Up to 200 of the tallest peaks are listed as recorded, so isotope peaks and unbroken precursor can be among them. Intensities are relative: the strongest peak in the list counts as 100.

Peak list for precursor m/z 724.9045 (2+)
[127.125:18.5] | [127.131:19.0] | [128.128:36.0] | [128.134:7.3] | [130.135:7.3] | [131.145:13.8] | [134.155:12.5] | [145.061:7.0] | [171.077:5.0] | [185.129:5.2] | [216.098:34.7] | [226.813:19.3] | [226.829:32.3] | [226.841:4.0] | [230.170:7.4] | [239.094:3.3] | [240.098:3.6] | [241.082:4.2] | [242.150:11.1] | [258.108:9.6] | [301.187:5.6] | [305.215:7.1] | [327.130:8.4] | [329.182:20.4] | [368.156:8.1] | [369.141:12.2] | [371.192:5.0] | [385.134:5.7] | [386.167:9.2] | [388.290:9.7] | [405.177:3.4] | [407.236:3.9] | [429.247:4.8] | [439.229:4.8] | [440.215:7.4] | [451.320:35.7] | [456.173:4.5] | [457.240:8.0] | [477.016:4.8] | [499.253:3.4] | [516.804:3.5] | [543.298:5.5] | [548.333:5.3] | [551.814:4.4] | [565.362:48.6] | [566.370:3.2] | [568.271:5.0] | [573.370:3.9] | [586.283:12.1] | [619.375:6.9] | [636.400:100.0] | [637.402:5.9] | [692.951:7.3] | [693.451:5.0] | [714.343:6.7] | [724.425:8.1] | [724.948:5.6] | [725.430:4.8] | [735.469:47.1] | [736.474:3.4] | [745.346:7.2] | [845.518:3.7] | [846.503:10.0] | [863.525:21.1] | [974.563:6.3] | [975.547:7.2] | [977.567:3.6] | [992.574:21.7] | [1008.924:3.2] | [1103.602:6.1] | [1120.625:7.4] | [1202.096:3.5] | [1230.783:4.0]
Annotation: 451.320 -> y1 +K[TMTpro]; 565.362 -> y2 +N; 636.400 -> y3 +A; 735.469 -> y4 +V; 863.525 -> y5 +Q; 992.574 -> y6 +E; 1120.625 -> y7 +Q; 145.061 -> b2 +SG; 216.098 -> b3 +A; 329.182 -> b4 +L; 457.240 -> b5 +Q; 586.283 -> b6 +E; 714.343 -> b7 +Q; 548.333 -> y2-NH3; 619.375 -> y3-NH3; 846.503 -> y5-NH3; 974.563 -> y6-H2O; 975.547 -> y6-NH3; 1103.602 -> y7-NH3; 551.814 -> y7-H2O++; 439.229 -> b5-H2O; 440.215 -> b5-NH3; 568.271 -> b6-H2O; 301.187 -> a4; 429.247 -> a5; 185.129 -> internal-AL; 240.098 -> internal-QE-H2O; 242.150 -> internal-LQ; 258.108 -> internal-QE; 368.156 -> internal-QEQ-H2O; 371.192 -> internal-LQE; 386.167 -> internal-QEQ; 499.253 -> internal-LQEQ; 305.215 -> intact tag; 127.125 -> reporter ion; 127.131 -> reporter ion; 128.128 -> reporter ion; 128.134 -> reporter ion; 130.135 -> reporter ion; 131.145 -> reporter ion; 134.155 -> reporter ion; 566.370 -> y2 13C; 637.402 -> y3 13C; 736.474 -> y4 13C
Peptide matches:
1. SGALQEQVANK[TMTpro] (confidence 99%)
Modifications: a TMTpro tag on K11
Formula: C55[13C]7H106N16[15N]2O21
Precursor mass error: -0.8 ppm
Explained intensity: 76%
Neutral mass: 1447.794 Da

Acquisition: Proteins were digested with trypsin. Instrument used: Orbitrap Fusion Lumos.